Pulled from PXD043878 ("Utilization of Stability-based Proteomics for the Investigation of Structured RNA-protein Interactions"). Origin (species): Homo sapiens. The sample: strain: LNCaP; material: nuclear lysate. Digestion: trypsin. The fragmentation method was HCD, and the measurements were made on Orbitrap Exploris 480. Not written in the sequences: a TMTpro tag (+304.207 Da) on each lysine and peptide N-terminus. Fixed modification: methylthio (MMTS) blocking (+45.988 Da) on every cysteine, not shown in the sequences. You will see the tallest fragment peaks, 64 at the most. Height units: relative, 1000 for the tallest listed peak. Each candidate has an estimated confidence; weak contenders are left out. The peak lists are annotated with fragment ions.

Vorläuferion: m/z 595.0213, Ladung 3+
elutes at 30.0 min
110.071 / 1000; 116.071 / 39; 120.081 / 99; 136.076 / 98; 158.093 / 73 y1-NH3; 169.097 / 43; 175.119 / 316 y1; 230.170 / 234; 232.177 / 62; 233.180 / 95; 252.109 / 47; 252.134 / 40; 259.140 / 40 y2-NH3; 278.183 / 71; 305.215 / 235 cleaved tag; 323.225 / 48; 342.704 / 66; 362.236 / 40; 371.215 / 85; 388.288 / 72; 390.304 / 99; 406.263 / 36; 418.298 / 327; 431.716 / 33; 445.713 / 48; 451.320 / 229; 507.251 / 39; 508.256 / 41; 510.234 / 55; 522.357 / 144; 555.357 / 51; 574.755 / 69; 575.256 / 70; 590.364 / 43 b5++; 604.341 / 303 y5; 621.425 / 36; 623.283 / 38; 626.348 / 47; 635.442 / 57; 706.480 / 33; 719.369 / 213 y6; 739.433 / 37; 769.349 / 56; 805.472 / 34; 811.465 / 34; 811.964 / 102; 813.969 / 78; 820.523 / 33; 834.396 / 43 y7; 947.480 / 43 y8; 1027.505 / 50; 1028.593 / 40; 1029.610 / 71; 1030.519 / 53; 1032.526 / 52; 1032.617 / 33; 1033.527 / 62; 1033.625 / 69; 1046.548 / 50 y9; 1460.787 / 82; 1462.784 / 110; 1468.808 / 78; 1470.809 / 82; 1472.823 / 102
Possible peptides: {"KVIDDTNITR": 0.99}
Modifications: only the fixed ones; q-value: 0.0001; Order not shown by the fragments: T6-T9